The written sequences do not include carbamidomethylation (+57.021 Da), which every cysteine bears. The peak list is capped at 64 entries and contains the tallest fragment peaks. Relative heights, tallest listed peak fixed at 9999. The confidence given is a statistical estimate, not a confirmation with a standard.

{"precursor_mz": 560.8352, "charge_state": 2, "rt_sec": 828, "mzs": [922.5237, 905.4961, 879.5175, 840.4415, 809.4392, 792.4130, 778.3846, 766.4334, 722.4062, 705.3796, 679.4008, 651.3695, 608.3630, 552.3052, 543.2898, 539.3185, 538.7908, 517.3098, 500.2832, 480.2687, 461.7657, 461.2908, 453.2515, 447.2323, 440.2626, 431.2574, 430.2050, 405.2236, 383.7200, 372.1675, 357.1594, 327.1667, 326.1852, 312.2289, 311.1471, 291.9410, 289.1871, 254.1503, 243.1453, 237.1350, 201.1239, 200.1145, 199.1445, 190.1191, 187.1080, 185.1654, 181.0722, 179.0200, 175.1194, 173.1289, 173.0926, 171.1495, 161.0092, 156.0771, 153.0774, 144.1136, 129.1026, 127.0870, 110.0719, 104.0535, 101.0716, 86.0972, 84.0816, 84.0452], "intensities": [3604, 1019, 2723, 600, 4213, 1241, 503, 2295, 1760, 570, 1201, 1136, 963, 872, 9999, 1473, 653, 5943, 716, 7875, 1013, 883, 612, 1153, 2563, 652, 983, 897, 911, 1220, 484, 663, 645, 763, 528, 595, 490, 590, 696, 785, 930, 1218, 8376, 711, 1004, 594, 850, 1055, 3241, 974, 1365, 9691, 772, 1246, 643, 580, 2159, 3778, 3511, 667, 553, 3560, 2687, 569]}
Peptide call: VVLSAK(carb)PAHR
Posterior probability: 0.90
Precursor error: +4.1 ppm; Backbone bonds with an ion: 6 of 9; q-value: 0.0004; Protein: Phosphoribosylformylglycinamidine synthase subunit PurL (purL, A0A0S4KUH1); Precursor neutral mass: 1119.656 Da; Residues whose order the peaks leave open: P7-H9
Interpreted peaks: a2 at 171.1495, b2 at 199.1445, y4 at 480.2687, y7 at 809.4392, y8 at 922.5237, immonium L/I at 86.0972, immonium H at 110.0719, y1 at 175.1194, y6 at 722.4062, y7-NH3 at 792.4130, y5 at 651.3695, y8-NH3 at 905.4961, y8^2 at 461.7657, LS-CO internal at 173.1289, LS internal at 201.1239, y7^2 at 405.2236, b3 at 312.2289, AK(carb) internal at 243.1453, y5^2 at 326.1852, y8-NH3^2 at 453.2515, y6-NH3 at 705.3796

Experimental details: The material is from Candidatus Nitrospira inopinata. The proteins underwent trypsin digestion. Measured on Q Exactive HF (HCD).